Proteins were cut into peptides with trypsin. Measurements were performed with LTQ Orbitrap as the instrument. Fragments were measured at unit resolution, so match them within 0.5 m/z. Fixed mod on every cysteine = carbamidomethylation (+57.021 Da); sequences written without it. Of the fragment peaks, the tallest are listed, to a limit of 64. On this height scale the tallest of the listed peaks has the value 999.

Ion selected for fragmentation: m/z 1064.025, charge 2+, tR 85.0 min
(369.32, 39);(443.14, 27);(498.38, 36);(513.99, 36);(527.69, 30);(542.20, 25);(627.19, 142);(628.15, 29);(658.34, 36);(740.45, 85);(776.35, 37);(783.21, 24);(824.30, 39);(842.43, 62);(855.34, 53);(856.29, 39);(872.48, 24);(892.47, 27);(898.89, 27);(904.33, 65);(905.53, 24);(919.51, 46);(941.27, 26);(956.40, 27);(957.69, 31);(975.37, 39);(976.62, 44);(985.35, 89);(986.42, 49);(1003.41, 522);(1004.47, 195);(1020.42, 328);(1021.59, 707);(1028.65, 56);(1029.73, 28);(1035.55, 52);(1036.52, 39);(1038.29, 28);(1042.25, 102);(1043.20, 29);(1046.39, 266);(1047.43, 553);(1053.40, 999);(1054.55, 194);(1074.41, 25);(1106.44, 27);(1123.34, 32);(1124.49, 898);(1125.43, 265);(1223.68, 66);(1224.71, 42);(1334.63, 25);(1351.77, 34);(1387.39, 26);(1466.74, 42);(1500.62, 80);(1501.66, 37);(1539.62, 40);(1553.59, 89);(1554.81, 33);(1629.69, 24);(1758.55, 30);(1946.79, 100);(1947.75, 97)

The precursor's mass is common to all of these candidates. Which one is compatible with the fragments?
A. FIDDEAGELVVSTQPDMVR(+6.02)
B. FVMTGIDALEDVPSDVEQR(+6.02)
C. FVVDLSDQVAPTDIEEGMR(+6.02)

C
Matches (b and y ions) = 2 for A, 2 for B and 23 for C.

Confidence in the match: very high, 99%
Peak annotations: {"b4-H2O": 443.14, "y5": 627.19, "y5 iso1": 628.15, "y6": 740.45, "b7": 776.35, "y7": 855.34, "b8": 904.33, "b8 iso1": 905.53, "y8": 956.40, "a9": 975.37, "b9-H2O": 985.35, "b9": 1003.41, "b9 iso1": 1004.47, "a10": 1046.39, "y9": 1053.40, "y9 iso1": 1054.55, "b10": 1074.41, "y10-H2O": 1106.44, "y10": 1124.49, "y10 iso1": 1125.43, "y12-NH3": 1334.63, "y13": 1466.74, "b14": 1500.62, "b14 iso1": 1501.66, "y14": 1553.59, "b15": 1629.69, "b18": 1946.79, "b18 iso1": 1947.75}